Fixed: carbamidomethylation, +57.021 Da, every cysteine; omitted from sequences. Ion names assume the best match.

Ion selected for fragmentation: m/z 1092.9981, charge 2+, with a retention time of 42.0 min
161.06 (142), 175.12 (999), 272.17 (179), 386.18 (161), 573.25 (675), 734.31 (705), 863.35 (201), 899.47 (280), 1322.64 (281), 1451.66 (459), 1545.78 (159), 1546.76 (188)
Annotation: 175.12 [y1] | 734.31 [b6] | 1322.64 [y11] | 863.35 [b7]
Sequence: FAERDDEPYYPVNTPTDR 0.60
Precursor neutral mass: 2183.982 Da

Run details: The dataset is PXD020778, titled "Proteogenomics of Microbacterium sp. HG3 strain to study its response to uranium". Material from Microbacterium sp. was analysed. Recorded for this sample: strain: HG3. Cleaved with trypsin. Which instrument? Q Exactive HF.